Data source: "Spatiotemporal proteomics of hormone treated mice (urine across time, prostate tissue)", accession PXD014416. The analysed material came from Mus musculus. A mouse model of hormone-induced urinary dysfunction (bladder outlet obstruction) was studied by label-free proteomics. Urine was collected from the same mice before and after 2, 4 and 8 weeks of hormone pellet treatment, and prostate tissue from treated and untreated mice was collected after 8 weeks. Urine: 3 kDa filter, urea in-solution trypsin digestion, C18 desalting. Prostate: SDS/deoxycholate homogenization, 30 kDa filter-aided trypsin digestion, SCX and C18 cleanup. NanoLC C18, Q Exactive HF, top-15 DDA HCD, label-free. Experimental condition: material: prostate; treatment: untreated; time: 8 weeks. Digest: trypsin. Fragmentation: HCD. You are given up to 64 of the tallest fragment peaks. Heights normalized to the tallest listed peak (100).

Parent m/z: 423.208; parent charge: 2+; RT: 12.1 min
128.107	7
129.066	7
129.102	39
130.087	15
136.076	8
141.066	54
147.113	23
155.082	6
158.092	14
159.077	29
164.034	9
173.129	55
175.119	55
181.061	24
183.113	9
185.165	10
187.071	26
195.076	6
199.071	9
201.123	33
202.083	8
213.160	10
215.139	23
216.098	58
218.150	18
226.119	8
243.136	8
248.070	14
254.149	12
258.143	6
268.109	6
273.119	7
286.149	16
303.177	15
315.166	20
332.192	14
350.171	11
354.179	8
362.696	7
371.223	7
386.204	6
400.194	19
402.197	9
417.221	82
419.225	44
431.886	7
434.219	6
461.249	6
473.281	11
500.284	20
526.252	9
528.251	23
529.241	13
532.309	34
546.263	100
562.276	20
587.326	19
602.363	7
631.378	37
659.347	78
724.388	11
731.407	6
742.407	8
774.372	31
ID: ADLENQR
Conf.: 99%
Explained intensity: 38%
Bond coverage: 6 of 6
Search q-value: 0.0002
From protein: Ras-related protein R-Ras (Rras, P10833)
Residues: 144-150
Protein's organism: Mus musculus
Neutral mass: 844.401 Da
Order not shown by the fragments: none
Identified fragments:
  158.092 y1-NH3+
  159.077 a2+
  175.119 y1+
  187.071 b2+
  286.149 y2-NH3+
  303.177 y2+
  400.194 y3-NH3+
  417.221 y3+
  528.251 y4-H2O+
  529.241 y4-NH3+
  546.263 y4+
  659.347 y5+
  774.372 y6+